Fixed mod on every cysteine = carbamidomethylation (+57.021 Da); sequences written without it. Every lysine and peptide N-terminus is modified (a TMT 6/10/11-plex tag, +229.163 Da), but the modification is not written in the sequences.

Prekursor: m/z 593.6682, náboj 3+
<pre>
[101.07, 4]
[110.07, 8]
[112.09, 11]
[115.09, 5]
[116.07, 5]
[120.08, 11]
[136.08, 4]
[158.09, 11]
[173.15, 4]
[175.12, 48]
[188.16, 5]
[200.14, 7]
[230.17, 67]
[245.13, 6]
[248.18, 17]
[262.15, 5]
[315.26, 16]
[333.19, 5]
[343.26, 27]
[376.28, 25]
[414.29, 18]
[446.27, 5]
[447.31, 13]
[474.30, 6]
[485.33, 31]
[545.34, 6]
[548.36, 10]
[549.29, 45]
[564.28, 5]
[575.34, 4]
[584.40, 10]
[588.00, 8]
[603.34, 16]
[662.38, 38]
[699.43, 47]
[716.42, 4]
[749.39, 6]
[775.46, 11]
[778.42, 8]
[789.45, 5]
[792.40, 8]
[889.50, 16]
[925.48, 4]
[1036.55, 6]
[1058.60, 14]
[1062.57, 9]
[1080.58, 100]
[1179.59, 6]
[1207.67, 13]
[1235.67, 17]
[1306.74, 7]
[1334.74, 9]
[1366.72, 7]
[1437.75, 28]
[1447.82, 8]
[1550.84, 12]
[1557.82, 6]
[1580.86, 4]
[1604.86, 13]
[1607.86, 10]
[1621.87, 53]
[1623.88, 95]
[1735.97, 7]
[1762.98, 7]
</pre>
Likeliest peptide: LAAVDATVNQVLASR with a sodium ion in place of a proton (+21.982 Da); the site is not settled
Assignment confidence: 0.90
Labelled peaks: [(101.07, "immonium Q"), (112.09, "immonium R-NH3"), (158.09, "y1-NH3"), (175.12, "y1"), (230.17, "whole tag"), (245.13, "y2-NH3"), (262.15, "y2"), (315.26, "a1"), (333.19, "y3"), (343.26, "b1"), (414.29, "b2"), (446.27, "y4"), (485.33, "b3"), (545.34, "y5"), (584.40, "b4"), (1058.60, "y10")]

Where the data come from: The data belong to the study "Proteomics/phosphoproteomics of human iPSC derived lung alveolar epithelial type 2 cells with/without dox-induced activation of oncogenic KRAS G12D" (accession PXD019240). The material is from Homo sapiens. Recorded for this sample: strain: iPSC line with NKX2-1 GFP and SFTPC tdTomato reporters; material: iPSC-derived alveolar epithelial type 2 cells; genotype: doxycycline-inducible KRAS G12D in AAVS1; extract: whole proteome; tmt mix: doxycycline vs vehicle. Proteins were subjected to digestion with trypsin. The measurements were made on Q Exactive HF-X. Charge deconvolution was applied to those fragments whose charge was readable.